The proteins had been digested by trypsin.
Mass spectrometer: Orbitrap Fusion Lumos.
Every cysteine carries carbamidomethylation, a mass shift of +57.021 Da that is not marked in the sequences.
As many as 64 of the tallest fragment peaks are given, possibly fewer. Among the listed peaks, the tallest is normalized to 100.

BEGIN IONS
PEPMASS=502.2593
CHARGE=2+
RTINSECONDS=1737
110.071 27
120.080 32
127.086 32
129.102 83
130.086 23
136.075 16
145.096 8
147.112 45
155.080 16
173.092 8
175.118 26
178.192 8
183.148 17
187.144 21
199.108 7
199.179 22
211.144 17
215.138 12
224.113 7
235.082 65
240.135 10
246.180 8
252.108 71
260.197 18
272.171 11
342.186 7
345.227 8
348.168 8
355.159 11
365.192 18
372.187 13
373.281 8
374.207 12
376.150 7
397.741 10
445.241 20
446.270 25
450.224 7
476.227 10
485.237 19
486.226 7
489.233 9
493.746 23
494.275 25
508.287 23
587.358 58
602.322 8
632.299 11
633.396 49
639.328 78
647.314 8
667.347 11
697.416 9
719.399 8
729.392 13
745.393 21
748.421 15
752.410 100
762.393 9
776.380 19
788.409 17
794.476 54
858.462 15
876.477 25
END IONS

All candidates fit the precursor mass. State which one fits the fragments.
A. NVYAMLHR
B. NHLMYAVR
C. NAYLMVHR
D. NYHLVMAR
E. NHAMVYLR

B; NHLMYAVR.

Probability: 99%
Peak annotations: {"Imm-H": 110.071, "Imm-Y": 136.075, "y1": 175.118, "a2": 224.113, "b2-NH3": 235.082, "b2": 252.108, "y3": 345.227, "b3-NH3": 348.168, "b3": 365.192, "y7^2": 445.241, "parent-NH3^2": 493.746, "y4": 508.287, "y5": 639.328, "y6": 752.410}